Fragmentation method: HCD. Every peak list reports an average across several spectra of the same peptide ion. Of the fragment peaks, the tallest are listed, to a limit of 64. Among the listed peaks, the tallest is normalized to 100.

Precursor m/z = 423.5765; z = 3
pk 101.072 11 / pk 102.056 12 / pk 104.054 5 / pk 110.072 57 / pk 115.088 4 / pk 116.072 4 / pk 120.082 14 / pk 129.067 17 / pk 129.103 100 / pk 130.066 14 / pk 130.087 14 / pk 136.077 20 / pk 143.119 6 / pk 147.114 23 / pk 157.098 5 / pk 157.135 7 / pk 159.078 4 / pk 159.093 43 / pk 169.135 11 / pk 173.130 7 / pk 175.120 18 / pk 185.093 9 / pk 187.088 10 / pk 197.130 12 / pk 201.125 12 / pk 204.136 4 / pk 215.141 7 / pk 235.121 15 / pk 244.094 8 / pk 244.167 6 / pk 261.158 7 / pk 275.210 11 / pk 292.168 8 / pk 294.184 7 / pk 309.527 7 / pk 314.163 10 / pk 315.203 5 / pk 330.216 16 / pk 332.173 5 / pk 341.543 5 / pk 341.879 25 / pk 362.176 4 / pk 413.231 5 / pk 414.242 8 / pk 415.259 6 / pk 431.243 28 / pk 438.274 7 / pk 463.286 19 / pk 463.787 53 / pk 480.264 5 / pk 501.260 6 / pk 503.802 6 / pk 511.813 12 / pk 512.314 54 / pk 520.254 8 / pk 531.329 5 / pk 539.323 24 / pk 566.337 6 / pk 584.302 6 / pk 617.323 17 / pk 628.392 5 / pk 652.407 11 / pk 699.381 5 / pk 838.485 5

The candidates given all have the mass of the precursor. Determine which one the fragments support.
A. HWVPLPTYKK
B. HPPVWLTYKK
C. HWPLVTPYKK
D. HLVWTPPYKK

HPPVWLTYKK, choice B. b and y ions with a match: 6 for A, 11 for B, 4 for C and 4 for D.

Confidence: 99%
Peak annotations:
ion	m/z
y1	147.11
y2	275.21
y3	438.27
y4	539.32
y5	652.41
y6	838.49
y9^2	566.34
b2	235.12
b3	332.17
b4	431.24
b5	617.32
y1-H2O	129.10
y1-NH3	130.09
y4-H2O^2	261.16
b3-H2O	314.16
b4-H2O	413.23
internal PPV	294.18
internal PPVW	480.26
imm. H	110.07
imm. Y	136.08
imm. W	159.09